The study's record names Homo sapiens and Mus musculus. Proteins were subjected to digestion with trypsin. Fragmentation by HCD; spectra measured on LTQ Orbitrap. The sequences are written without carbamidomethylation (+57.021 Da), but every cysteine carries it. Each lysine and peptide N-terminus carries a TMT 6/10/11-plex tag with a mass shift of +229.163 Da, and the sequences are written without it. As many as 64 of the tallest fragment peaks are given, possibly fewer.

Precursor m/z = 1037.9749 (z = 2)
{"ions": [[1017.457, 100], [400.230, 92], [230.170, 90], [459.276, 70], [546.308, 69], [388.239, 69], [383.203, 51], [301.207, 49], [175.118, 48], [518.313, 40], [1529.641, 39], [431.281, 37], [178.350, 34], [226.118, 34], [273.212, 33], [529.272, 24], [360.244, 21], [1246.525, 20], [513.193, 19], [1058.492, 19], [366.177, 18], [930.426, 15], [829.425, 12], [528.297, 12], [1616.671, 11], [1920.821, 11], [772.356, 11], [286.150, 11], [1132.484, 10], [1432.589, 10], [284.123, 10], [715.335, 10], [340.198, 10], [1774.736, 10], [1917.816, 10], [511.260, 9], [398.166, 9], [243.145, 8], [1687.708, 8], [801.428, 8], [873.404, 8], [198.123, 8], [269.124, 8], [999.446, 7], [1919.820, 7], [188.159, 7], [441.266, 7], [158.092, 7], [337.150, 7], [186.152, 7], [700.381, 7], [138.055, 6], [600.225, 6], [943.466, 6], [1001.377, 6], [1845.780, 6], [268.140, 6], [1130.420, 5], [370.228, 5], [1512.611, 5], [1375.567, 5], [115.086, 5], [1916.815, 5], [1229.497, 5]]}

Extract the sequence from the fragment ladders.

Precursor m/z 1037.9749 at 2+ works out to 2073.935 Da neutral mass.

y series read C-terminus first; origin at water plus a proton (19.018):
y1 175.118: +156.100 = R
y3 400.230: +225.112 = a gap consistent with P + Q
y4 529.272: +129.042 = E
y(n) 715.335: +186.063 = a gap consistent with W, or A + D, or E + G
y(n) 772.356: +57.021 = G
y(n) 873.404: +101.048 = T
y(n) 930.426: +57.022 = G
y(n) 1017.457: +87.031 = S
y(n) 1132.484: +115.027 = D
y(n) 1246.525: +114.041 = N
y(n) 1375.567: +129.042 = E
y(n) 1432.589: +57.022 = G
y(n) 1529.641: +97.052 = P
y(n) 1616.671: +87.030 = S
y(n) 1687.708: +71.037 = A
y(n) 1774.736: +87.028 = S
From the end of the y ladder to the whole peptide (MH+): 300.21 = A with the terminal +229.16

We read the b series from the N-terminus, starting from a proton (1.007):
b1 301.207: +300.200 = A with the terminal +229.16
b2 388.239: +87.032 = S
b3 459.276: +71.037 = A
b4 546.308: +87.032 = S
b6 700.381: +154.073 = a gap consistent with G + P
b7 829.425: +129.044 = E
b8 943.466: +114.041 = N
b9 1058.492: +115.026 = D

These singly charged ions give only part of the sequence: ASASPGENDSGTG{186.063}E{225.112}R.

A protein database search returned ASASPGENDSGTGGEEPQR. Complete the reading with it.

186.063 Da is GE, whose residues add up to 186.064.
225.112 Da is PQ, whose residues add up to 225.111.
The whole peptide comes to 2073.940 Da, against 2073.935 measured.

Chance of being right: 99%
Fragment ions: 158.09 -> y1-NH3, 175.12 -> y1, 198.12 -> internal PQ-CO, 226.12 -> internal PQ, 230.17 -> cleaved tag, 273.21 -> a1, 284.12 -> internal PGE, 286.15 -> y2-NH3, 301.21 -> b1, 360.24 -> a2, 370.23 -> b2-H2O, 383.20 -> y3-NH3, 388.24 -> b2, 398.17 -> internal PGEN, 400.23 -> y3, 431.28 -> a3, 441.27 -> b3-H2O, 459.28 -> b3, 511.26 -> y4-H2O, 513.19 -> internal PGEND, 518.31 -> a4, 528.30 -> b4-H2O, 529.27 -> y4, 546.31 -> b4, 600.23 -> internal PGENDS, 700.38 -> b6, 715.34 -> y6, 772.36 -> y7, 801.43 -> a7, 829.43 -> b7, 873.40 -> y8, 930.43 -> y9, 943.47 -> b8, 999.45 -> y10-H2O, 1017.46 -> y10, 1058.49 -> b9, 1132.48 -> y11, 1229.50 -> y12-NH3, 1246.53 -> y12, 1375.57 -> y13, 1432.59 -> y14, 1512.61 -> y15-NH3, 1529.64 -> y15, 1616.67 -> y16, 1687.71 -> y17, 1774.74 -> y18